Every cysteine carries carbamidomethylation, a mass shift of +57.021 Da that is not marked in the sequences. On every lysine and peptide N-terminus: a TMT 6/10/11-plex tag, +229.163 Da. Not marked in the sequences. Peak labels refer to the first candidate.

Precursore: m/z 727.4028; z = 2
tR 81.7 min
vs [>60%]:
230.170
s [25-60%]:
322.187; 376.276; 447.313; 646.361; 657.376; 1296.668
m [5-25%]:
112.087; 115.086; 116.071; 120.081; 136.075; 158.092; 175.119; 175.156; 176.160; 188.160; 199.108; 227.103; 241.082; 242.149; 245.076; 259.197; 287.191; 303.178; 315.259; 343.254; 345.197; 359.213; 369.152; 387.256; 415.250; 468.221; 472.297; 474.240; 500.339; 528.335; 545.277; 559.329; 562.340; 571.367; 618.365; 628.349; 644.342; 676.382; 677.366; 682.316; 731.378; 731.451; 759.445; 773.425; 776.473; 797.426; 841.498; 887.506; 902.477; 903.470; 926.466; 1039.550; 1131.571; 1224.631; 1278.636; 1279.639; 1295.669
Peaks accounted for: 376.276 -> y1 +K | 359.213 -> b1 +E | 474.240 -> b2 +D | 545.277 -> b3 +A | 644.342 -> b4 +V | 731.378 -> b5 +S | 559.329 -> y3-NH3 | 120.081 -> immonium F | 230.170 -> tag ion
Rank 1: EDAVSFAEK
Match confidence: 0.90
Could also be: none
Monoisotopic mass: 1452.7866 Da | Mass error: +3.1 ppm | Intensity explained: 23% | Bond coverage: 6 of 8 | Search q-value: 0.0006 | Source protein: NADH dehydrogenase [ubiquinone] iron-sulfur protein 4, mitochondrial (NDUFS4, O43181) | Position in protein: 132-140 | Taxon: Homo sapiens | Precursor neutral mass: 1452.791 Da | Residues whose order the peaks leave open: F6-E8

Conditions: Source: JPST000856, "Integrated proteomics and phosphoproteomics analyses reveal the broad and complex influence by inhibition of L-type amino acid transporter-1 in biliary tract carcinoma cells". Species of origin: Homo sapiens. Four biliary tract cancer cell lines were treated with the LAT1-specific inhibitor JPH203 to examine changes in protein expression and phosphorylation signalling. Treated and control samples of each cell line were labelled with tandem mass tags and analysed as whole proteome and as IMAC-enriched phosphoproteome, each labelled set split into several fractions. The proteins had been digested by trypsin. The experiment used Q Exactive as its mass spectrometer.